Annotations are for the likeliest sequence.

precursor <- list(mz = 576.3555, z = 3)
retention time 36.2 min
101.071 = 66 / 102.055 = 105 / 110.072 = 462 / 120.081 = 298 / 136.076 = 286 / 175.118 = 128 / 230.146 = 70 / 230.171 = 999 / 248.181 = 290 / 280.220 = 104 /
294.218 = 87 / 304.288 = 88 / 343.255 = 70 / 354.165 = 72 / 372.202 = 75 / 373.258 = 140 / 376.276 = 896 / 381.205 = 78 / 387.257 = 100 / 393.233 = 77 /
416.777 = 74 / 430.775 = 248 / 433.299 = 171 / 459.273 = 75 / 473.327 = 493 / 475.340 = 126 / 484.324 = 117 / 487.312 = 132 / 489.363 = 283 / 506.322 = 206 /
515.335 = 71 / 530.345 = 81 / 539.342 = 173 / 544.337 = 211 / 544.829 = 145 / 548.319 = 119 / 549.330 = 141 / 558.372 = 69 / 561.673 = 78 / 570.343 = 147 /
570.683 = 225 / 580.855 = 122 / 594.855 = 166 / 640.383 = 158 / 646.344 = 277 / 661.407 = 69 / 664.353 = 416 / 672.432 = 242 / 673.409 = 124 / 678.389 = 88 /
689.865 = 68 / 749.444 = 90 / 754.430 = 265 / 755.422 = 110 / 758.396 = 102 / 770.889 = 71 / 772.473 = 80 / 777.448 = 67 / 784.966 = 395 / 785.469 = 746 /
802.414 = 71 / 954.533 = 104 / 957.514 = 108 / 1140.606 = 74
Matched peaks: 136.076 Imm-Y, 230.171 intact tag, 294.218 b1^2, 376.276 y1, 387.257 b2^2, 430.775 b3^2, 487.312 b4^2, 539.342 y2, 544.337 b5^2, 570.343 precursor-H2O^3, 570.683 precursor-NH3^3, 594.855 b6^2, 640.383 y3, 754.430 y4, 954.533 y6, 1140.606 y7
Possible peptides:
- (+229.16)-K(+229.16)WSLNTYK(+229.16)	99%
Molecular formula: C73[13C]12H134N15[15N]3O19
Matched intensity: 36%
Cleavages seen: 7 of 7
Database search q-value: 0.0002
Source protein: Arfaptin-1 (Arfip1, Q9JHU5)
Position in protein: 123-130
Species: Rattus norvegicus
Neutral mass: 1726.045 Da
Order not fixed by the main ion series: none

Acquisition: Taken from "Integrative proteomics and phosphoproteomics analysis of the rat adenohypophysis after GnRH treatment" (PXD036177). Source organism: Rattus norvegicus. Peptides were produced with trypsin as the protease. Instrument used: Q Exactive HF. Fragmentation used: HCD.